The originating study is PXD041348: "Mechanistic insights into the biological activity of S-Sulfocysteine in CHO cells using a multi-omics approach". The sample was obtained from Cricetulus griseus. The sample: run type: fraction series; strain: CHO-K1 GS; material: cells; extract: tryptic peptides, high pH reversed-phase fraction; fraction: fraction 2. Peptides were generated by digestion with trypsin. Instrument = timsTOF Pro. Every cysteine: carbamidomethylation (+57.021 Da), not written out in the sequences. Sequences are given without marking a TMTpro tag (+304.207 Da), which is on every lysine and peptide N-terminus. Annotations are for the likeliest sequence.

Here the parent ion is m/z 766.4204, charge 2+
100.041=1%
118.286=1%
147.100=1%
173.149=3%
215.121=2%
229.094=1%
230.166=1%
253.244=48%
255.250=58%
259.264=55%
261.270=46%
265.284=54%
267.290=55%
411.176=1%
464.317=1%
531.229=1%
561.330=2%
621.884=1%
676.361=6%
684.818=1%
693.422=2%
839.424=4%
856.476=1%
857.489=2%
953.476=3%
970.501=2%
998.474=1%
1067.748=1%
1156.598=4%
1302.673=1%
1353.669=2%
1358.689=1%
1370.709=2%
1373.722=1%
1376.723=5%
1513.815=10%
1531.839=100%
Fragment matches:
y3 693.422
y4 856.476
y7 1156.598
b3 561.330
b4 676.361
b5 839.424
b6 953.476
precursor 1531.839
Proposed peptide: AANDYNQK
How sure: 90%
Chemical formula: C54[13C]14H108N14[15N]4O21; Precursor mass error: -1.6 ppm; Matched intensity: 25%; Bond coverage: 5 of 7; Observed mass: 1530.826 Da; Stretches of unproven order: A2-N3, Q7-K8